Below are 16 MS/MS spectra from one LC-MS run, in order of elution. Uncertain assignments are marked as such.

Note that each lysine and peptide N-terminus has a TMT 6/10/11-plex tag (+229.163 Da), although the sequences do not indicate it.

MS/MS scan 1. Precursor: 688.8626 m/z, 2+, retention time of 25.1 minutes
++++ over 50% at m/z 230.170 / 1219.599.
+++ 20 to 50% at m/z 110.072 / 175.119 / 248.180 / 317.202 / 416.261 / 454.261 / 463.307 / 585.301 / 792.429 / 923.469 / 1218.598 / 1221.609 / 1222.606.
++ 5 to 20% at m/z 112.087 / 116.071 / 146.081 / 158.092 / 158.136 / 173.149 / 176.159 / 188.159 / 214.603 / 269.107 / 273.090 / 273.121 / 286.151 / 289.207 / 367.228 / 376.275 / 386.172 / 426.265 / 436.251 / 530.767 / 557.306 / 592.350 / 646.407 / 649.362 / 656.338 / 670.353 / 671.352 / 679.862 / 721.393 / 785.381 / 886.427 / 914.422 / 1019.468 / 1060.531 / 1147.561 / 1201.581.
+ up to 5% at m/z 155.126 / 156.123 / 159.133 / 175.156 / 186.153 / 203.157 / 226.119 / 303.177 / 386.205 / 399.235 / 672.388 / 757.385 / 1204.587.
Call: SHMAEESK (0.99)
Chemical formula: C52[13C]8H99N13[15N]2O19S
Calculated mass: 1375.7171 Da
Bond coverage: 7 of 7
Measured neutral mass: 1375.711 Da
Residues the ladder does not order: none
Peak annotations: {"y1": 376.275, "y2": 463.307, "y3": 592.350, "y4": 721.393, "y5": 792.429, "y6": 923.469, "y7": 1060.531, "y7^2": 530.767, "b1": 317.202, "b2": 454.261, "b3": 585.301, "b4": 656.338, "b5": 785.381, "b6": 914.422, "b2-H2O": 436.251, "a1": 289.207, "a2": 426.265, "a3": 557.306, "a5": 757.385, "a6": 886.427, "precursor-H2O^2": 679.862, "internal-HM": 269.107, "imm H": 110.072, "cleaved tag": 230.170}

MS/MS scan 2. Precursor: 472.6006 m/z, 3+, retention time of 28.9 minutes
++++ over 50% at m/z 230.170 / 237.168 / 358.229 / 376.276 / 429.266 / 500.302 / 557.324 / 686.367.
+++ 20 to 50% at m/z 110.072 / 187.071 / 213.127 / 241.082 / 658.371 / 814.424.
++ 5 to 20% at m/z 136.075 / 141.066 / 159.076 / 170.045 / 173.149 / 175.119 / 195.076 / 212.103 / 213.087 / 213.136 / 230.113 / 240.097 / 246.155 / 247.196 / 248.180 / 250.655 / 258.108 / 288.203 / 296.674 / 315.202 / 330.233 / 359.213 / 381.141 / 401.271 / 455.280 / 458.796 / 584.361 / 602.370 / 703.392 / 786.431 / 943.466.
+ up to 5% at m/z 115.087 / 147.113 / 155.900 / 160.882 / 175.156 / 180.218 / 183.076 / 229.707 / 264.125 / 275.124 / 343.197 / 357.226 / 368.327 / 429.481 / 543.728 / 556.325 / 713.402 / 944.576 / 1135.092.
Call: QAAGEQEPK (0.99)
Chemical formula: C55[13C]8H104N14[15N]2O20
Calculated mass: 1414.7822 Da
Bond coverage: 8 of 8
Measured neutral mass: 1414.780 Da
Residues the ladder does not order: none
Peak annotations: {"y1": 376.276, "y2^2": 237.168, "y3": 602.370, "b1": 358.229, "b2": 429.266, "b3": 500.302, "b4": 557.324, "b5": 686.367, "b6": 814.424, "b7": 943.466, "y3-H2O": 584.361, "y4-NH3": 713.402, "a1": 330.233, "a2": 401.271, "a5": 658.371, "a6": 786.431, "internal-GE-CO": 159.076, "internal-GE": 187.071, "internal-EQ-CO": 230.113, "internal-EQ-H2O": 240.097, "internal-EQ": 258.108, "cleaved tag": 230.170}

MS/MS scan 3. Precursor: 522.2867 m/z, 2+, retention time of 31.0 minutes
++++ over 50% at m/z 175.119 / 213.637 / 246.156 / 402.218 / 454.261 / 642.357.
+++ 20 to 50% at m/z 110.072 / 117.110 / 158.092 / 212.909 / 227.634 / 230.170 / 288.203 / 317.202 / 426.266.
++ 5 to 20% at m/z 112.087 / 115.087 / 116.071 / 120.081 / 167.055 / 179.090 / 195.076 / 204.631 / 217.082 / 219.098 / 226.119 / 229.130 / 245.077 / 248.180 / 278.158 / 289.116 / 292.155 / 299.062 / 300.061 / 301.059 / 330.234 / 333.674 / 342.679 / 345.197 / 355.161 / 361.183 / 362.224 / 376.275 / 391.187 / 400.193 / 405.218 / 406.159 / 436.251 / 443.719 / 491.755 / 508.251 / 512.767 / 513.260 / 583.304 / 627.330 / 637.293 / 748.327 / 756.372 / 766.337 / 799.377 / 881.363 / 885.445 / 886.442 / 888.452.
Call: GDPQELR (0.55); anything else (0.45)
Measured neutral mass: 1042.559 Da
Peak annotations: {"y1": 175.119, "y2": 288.203, "y5": 642.357, "b2": 402.218, "b4": 627.330, "b5": 756.372, "y1-NH3": 158.092, "internal-PQE": 355.161, "imm R-NH3": 112.087, "cleaved tag": 230.170}

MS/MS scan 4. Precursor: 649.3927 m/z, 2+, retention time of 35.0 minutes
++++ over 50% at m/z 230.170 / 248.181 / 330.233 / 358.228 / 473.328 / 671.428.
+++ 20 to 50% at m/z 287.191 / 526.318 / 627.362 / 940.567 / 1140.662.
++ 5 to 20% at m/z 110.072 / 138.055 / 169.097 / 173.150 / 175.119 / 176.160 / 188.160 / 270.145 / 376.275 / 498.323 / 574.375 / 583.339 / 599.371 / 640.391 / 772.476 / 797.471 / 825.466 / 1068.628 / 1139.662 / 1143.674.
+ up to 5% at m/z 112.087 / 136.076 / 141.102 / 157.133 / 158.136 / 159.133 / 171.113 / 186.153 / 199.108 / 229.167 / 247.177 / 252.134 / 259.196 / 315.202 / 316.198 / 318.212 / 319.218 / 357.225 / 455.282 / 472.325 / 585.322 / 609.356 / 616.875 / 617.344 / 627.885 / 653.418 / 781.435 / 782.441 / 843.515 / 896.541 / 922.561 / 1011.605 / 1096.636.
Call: no reliable match
Measured neutral mass: 1296.771 Da

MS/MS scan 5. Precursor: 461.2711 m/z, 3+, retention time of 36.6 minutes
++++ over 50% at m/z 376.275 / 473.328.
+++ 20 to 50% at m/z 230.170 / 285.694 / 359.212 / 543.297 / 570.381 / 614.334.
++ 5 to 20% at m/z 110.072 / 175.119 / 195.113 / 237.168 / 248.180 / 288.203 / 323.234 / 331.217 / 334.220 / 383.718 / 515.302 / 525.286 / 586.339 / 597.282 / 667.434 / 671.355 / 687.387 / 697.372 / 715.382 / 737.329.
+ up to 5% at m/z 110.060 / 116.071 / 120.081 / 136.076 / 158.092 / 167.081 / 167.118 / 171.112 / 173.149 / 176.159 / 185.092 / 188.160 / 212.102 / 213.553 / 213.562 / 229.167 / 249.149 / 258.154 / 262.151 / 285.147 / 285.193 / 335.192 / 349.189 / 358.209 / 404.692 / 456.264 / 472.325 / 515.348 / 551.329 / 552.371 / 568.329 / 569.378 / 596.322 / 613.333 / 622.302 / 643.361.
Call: unknown
Measured neutral mass: 1380.791 Da

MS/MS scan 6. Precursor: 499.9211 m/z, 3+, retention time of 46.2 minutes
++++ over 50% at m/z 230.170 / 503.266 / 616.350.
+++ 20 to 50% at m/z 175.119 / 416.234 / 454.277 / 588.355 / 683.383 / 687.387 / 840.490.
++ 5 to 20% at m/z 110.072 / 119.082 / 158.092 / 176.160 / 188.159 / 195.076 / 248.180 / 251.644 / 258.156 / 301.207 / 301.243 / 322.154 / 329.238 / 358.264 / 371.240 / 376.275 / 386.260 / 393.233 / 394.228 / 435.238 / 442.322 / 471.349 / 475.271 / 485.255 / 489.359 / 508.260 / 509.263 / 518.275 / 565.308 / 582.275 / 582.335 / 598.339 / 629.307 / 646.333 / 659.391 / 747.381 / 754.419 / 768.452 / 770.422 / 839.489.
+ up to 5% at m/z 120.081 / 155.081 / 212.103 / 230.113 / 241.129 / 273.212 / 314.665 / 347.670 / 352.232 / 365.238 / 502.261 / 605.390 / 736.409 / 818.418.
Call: ADSLATQM[+15.9949]LM[+15.9949]R (0.99)
Chemical formula: C58[13C]4H109N16[15N]O21S2
Calculated mass: 1496.7530 Da
Bond coverage: 9 of 10
Measured neutral mass: 1496.741 Da
Residues the ladder does not order: T6-Q7
Peak annotations: {"y1": 175.119, "y2": 322.154, "y3": 435.238, "y4": 582.275, "b1": 301.207, "b2": 416.234, "b3": 503.266, "b4": 616.350, "b5": 687.387, "y1-NH3": 158.092, "y2-CH4SO": 258.156, "y3-CH4SO": 371.240, "y4-CH4SO": 518.275, "y5-CH4SO": 646.333, "y6-CH4SO": 747.381, "y7-CH4SO": 818.418, "b3-H2O": 485.255, "b4-H2O": 598.339, "b6-H2O": 770.422, "a1": 273.212, "a3": 475.271, "a4": 588.355, "a5": 659.391, "internal-TQ-H2O": 212.103, "internal-TQ": 230.113, "cleaved tag": 230.170}

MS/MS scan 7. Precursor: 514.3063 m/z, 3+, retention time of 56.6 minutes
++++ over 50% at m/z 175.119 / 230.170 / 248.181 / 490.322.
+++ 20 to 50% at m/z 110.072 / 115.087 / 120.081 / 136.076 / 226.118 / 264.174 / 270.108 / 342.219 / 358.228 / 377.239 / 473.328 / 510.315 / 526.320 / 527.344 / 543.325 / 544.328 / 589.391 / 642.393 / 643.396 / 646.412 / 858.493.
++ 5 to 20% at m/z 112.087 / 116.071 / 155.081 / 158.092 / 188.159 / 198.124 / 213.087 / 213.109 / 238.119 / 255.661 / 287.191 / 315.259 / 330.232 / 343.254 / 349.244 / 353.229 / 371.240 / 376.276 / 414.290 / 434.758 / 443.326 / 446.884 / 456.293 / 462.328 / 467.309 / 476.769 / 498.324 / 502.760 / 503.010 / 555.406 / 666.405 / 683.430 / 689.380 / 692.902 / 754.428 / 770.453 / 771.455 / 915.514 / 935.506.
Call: no peptide assigned
Measured neutral mass: 1539.897 Da

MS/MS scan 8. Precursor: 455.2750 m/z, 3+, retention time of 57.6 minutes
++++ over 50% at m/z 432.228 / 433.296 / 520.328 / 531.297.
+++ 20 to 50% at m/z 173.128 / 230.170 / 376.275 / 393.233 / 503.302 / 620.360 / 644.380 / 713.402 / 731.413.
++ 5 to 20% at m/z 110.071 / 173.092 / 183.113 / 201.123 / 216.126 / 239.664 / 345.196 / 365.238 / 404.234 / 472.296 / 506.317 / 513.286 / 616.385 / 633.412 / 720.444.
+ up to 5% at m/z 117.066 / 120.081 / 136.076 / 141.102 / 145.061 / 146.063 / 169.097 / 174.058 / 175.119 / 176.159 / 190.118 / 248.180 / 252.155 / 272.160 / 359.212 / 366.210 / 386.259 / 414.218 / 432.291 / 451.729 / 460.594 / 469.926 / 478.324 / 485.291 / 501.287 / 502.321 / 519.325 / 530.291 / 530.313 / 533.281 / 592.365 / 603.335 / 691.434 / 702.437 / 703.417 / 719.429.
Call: DSVISLSGK (0.99)
Chemical formula: C54[13C]8H108N12[15N]2O19
Calculated mass: 1362.8124 Da
Bond coverage: 8 of 8
Measured neutral mass: 1362.803 Da
Residues the ladder does not order: none
Peak annotations: {"y1": 376.275, "y2": 433.296, "y3": 520.328, "y4": 633.412, "y5": 720.444, "b1": 345.196, "b2": 432.228, "b3": 531.297, "b4": 644.380, "b5": 731.413, "y3-H2O": 502.321, "y3-NH3^2": 252.155, "y4-NH3": 616.385, "y5-H2O": 702.437, "y5-NH3": 703.417, "b2-H2O": 414.218, "b3-H2O": 513.286, "b5-H2O": 713.402, "a2": 404.234, "a3": 503.302, "internal-SG-CO": 117.066, "internal-SG": 145.061, "internal-IS-CO": 173.128, "internal-IS-H2O": 183.113, "internal-IS": 201.123, "cleaved tag": 230.170}

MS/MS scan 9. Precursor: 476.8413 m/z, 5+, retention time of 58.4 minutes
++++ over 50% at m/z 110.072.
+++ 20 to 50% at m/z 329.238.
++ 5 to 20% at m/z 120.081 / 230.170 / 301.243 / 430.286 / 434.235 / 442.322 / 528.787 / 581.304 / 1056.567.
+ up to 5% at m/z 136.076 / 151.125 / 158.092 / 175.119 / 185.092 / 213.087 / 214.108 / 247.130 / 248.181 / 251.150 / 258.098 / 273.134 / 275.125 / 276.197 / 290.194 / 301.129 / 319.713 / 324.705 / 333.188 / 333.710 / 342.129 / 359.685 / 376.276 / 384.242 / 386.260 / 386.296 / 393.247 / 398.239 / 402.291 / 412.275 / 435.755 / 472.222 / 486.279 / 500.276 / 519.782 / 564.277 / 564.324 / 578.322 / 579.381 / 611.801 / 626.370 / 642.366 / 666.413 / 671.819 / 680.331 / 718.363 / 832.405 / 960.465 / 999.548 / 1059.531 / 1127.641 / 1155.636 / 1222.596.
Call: VTPDELHHYVQNHFTSAR (0.99)
Chemical formula: C103[13C]4H159N30[15N]O31
Calculated mass: 2379.1923 Da
Bond coverage: 13 of 17
Measured neutral mass: 2379.170 Da
Residues the ladder does not order: P3-D4, E5-H7, S16-A17
Peak annotations: {"y1": 175.119, "y3": 333.188, "y4": 434.235, "y5": 581.304, "y6": 718.363, "y6^2": 359.685, "y7": 832.405, "y8": 960.465, "y9": 1059.531, "y10": 1222.596, "y10^2": 611.801, "y11^2": 680.331, "b1": 329.238, "b2": 430.286, "b4": 642.366, "y1-NH3": 158.092, "y5-NH3": 564.277, "y8-NH3^2": 472.222, "y11-NH3^2": 671.819, "b2-H2O": 412.275, "a1": 301.243, "a2": 402.291, "internal-PD-CO": 185.092, "internal-PD": 213.087, "internal-HH-CO": 247.130, "internal-LH": 251.150, "internal-HY-CO": 273.134, "internal-HH": 275.125, "internal-HY": 301.129, "internal-PDE": 342.129, "imm H": 110.072, "imm F": 120.081, "imm Y": 136.076, "cleaved tag": 230.170}

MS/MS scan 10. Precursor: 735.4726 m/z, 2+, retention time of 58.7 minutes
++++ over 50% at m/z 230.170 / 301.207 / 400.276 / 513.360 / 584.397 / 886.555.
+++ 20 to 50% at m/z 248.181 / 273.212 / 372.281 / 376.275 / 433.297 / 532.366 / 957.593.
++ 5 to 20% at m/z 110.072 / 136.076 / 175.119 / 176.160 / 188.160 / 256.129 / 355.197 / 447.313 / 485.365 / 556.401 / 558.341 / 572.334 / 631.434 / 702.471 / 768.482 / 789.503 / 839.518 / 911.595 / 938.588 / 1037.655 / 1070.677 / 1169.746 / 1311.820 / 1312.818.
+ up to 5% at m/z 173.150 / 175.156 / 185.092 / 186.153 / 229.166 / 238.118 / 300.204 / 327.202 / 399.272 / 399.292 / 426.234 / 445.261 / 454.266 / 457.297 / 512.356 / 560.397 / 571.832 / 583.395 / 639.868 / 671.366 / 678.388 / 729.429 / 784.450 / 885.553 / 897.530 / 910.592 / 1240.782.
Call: AVIAPSAVVGK (0.99)
Chemical formula: C62[13C]8H122N14[15N]2O17
Calculated mass: 1468.9383 Da
Bond coverage: 10 of 10
Measured neutral mass: 1468.931 Da
Residues the ladder does not order: none
Peak annotations: {"y1": 376.275, "y2": 433.297, "y3": 532.366, "y4": 631.434, "y5": 702.471, "y6": 789.503, "y7": 886.555, "y8": 957.593, "y9": 1070.677, "y10": 1169.746, "b1": 301.207, "b2": 400.276, "b3": 513.360, "b4": 584.397, "b6": 768.482, "b7": 839.518, "b8": 938.588, "b9": 1037.655, "a1": 273.212, "a2": 372.281, "a3": 485.365, "a4": 556.401, "a8": 910.592, "internal-PS": 185.092, "internal-APS-H2O": 238.118, "internal-APS": 256.129, "internal-AVVG": 327.202, "internal-PSAV": 355.197, "internal-PSAVV": 454.266, "cleaved tag": 230.170}

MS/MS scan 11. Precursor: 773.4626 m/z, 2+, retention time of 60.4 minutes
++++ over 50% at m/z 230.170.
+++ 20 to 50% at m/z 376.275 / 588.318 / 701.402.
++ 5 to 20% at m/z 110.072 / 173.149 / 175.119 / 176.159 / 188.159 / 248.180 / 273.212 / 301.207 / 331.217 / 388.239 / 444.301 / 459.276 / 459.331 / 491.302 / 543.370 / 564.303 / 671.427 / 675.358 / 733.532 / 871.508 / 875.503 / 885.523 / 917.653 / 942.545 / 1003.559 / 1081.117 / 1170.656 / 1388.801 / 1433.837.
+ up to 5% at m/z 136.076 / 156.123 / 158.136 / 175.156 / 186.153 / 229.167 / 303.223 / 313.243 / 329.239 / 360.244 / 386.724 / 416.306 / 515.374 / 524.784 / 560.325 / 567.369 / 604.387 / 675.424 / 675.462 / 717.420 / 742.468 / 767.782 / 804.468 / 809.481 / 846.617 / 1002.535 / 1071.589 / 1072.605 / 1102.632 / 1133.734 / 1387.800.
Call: TLVQAEALDK (0.99)
Chemical formula: C63[13C]8H122N14[15N]2O21
Calculated mass: 1544.9180 Da
Bond coverage: 9 of 9
Measured neutral mass: 1544.911 Da
Residues the ladder does not order: none
Peak annotations: {"y1": 376.275, "y2": 491.302, "y3": 604.387, "y4": 675.424, "y5": 804.468, "y6": 875.503, "y7": 1003.559, "y8": 1102.632, "b1": 331.217, "b2": 444.301, "b3": 543.370, "b4": 671.427, "b5": 742.468, "b6": 871.508, "b7": 942.545, "b9": 1170.656, "a1": 303.223, "a2": 416.306, "a3": 515.374, "cleaved tag": 230.170}

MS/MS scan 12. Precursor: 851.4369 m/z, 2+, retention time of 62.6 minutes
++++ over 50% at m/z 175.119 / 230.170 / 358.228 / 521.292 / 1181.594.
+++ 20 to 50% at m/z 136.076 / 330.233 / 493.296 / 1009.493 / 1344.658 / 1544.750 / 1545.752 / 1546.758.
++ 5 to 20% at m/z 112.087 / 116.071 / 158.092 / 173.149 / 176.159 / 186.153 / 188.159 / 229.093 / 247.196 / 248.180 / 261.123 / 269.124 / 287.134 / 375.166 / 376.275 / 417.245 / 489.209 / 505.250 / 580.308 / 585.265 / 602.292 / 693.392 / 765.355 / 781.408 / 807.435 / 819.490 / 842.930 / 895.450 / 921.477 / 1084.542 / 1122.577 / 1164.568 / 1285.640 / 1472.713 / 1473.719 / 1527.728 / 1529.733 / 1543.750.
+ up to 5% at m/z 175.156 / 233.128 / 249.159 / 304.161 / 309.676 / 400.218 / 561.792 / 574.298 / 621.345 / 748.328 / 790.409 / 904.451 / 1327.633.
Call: none found
Measured neutral mass: 1700.859 Da

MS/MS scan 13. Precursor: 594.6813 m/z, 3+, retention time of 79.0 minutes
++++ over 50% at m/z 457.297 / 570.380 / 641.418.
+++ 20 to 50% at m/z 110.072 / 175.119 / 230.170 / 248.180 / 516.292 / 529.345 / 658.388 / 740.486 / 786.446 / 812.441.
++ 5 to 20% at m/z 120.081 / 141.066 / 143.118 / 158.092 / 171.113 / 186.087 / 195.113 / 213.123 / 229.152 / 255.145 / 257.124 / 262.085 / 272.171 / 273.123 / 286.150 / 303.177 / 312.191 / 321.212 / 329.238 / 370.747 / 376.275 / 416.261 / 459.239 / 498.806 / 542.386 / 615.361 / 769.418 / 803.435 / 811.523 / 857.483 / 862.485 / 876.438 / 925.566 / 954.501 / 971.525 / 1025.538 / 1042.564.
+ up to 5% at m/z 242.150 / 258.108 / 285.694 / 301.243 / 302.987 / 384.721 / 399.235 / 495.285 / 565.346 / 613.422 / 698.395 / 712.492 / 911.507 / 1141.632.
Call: AVGLAGTFRAFLSSR (0.50); anything else (0.50)
Measured neutral mass: 1781.022 Da
Peak annotations: {"y1": 175.119, "b3": 457.297, "b4": 570.380, "b5": 641.418, "y1-NH3": 158.092, "a4": 542.386, "a5": 613.422, "internal-GLA": 242.150, "imm F": 120.081, "cleaved tag": 230.170}

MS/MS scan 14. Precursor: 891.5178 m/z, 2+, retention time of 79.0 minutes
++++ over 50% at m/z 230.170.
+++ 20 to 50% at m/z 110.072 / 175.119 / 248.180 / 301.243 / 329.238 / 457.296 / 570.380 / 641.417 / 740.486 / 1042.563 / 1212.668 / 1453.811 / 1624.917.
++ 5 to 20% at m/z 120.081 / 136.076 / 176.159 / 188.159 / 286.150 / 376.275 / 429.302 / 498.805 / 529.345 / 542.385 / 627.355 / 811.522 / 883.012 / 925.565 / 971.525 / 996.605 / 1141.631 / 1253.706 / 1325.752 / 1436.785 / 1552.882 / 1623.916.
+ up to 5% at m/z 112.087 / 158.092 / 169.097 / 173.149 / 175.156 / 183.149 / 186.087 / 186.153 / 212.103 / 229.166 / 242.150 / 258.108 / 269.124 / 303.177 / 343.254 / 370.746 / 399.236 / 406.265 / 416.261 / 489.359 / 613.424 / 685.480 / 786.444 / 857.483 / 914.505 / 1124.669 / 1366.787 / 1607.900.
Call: unidentified
Measured neutral mass: 1781.021 Da

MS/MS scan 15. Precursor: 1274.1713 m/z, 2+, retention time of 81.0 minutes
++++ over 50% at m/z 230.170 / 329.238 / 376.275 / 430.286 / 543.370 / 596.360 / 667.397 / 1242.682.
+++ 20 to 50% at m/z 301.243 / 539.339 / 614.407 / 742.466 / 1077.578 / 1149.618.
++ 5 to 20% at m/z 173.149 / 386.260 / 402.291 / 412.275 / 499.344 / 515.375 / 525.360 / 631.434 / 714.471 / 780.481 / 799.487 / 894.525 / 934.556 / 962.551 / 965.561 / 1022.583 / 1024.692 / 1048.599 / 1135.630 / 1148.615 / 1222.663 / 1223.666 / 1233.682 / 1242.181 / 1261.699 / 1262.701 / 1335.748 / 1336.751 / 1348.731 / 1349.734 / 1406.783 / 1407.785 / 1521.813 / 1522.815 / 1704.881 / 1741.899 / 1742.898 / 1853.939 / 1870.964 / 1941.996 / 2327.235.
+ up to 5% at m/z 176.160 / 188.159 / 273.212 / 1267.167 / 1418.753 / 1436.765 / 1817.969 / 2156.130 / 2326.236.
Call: VTIAQGYDALSSM[+15.9949]ANIAGYK (0.99)
Chemical formula: C107[13C]8H185N25[15N]2O35S
Calculated mass: 2546.3456 Da
Bond coverage: 18 of 19
Measured neutral mass: 2546.328 Da
Residues the ladder does not order: S12-M13
Peak annotations: {"y1": 376.275, "y2": 539.339, "y3": 596.360, "y4": 667.397, "y5": 780.481, "y6": 894.525, "y7": 965.561, "b1": 329.238, "b2": 430.286, "b3": 543.370, "b4": 614.407, "b5": 742.466, "b6": 799.487, "b7": 962.551, "b8": 1077.578, "b9": 1148.615, "b10": 1261.699, "b11": 1348.731, "y8-CH4SO": 1048.599, "y9-CH4SO": 1135.630, "y10-CH4SO": 1222.663, "y11-CH4SO": 1335.748, "y12-CH4SO": 1406.783, "y13-CH4SO": 1521.813, "y15-CH4SO": 1741.899, "b2-H2O": 412.275, "b3-H2O": 525.360, "a1": 301.243, "a2": 402.291, "a3": 515.375, "a5": 714.471, "a7": 934.556, "precursor-CH4SO^2": 1242.181, "cleaved tag": 230.170, "b9 M+1": 1149.618, "y10-CH4SO M+1": 1223.666, "b10 M+1": 1262.701, "y11-CH4SO M+1": 1336.751, "b11 M+1": 1349.734, "y13-CH4SO M+1": 1522.815}

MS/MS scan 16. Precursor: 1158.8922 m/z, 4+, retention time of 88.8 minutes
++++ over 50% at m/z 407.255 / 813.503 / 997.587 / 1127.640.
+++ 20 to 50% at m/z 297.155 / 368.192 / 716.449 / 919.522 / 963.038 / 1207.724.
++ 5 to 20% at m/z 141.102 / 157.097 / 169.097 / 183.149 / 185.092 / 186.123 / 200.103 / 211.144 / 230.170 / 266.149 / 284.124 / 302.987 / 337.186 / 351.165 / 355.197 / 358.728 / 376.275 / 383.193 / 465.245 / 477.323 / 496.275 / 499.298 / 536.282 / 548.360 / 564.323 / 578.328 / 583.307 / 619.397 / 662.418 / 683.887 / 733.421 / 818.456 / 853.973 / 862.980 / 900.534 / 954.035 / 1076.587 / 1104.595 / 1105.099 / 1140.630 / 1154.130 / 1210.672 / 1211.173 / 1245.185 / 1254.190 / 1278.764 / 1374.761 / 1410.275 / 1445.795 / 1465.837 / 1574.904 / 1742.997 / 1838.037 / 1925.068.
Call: YRLPPGVDPAAVTSALSPEGVLSIQAAPAPAQAPLPSPPAATK (0.90)
Chemical formula: C205[13C]8H345N51[15N]2O61
Calculated mass: 4631.5733 Da
Bond coverage: 25 of 42
Measured neutral mass: 4631.540 Da
Residues the ladder does not order: Y1-L3, P4-D8, P9-A11, T13-A15, P18-G20, I24-Q25, P28-A29, P30-Q32, P34-L35
Peak annotations: {"y1": 376.275, "y2": 477.323, "y3": 548.360, "y4": 619.397, "y5": 716.449, "y5^2": 358.728, "y6": 813.503, "y6^2": 407.255, "y7": 900.534, "y8": 997.587, "y8^2": 499.298, "y10": 1207.724, "y11": 1278.764, "y14": 1574.904, "y16": 1742.997, "b3": 662.418, "b8": 1127.640, "b8^2": 564.323, "b11^2": 683.887, "b12": 1465.837, "b12^2": 733.421, "b15^2": 862.980, "b16": 1838.037, "b16^2": 919.522, "b17": 1925.068, "b17^2": 963.038, "b20^2": 1104.595, "b21^2": 1154.130, "b22^2": 1210.672, "b23^2": 1254.190, "b25^2": 1374.761, "b26^2": 1410.275, "b27^2": 1445.795, "b14-H2O^2": 818.456, "b15-H2O^2": 853.973, "b17-H2O^2": 954.035, "b23-H2O^2": 1245.185, "internal-PA-CO": 141.102, "internal-GV": 157.097, "internal-PA": 169.097, "internal-LP-CO": 183.149, "internal-SP": 185.092, "internal-QA": 200.103, "internal-LP": 211.144, "internal-PAP": 266.149, "internal-DPA": 284.124, "internal-PAQ": 297.155, "internal-APAP": 337.186, "internal-QAAP": 368.192, "internal-VDPA": 383.193, "internal-PAPAQ": 465.245, "internal-PEGVL": 496.275, "internal-PAPAQA": 536.282, "internal-PAQAPL": 578.328, "internal-PEGVLS": 583.307, "cleaved tag": 230.170, "b20^2 M+1": 1105.099, "b22^2 M+1": 1211.173}

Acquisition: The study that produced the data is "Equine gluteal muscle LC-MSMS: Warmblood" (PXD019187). The biological source of the sample is Equus caballus. The study asks which molecular changes drive myofibrillar myopathy (MFM) in Warmblood horses. Gluteus medius biopsies from 5 MFM and 4 control Warmblood horses were profiled by TMT10 quantitative proteomics alongside a separate mRNA-seq dataset. Conditions of this sample: strain: Warmblood; material: gluteus medius muscle; mixed groups: myofibrillar myopathy and control horses in one TMT10 set; extract: RIPA buffer protein extract, tryptic peptides. Cleavage enzyme: trypsin. Instrument of acquisition: Q Exactive HF.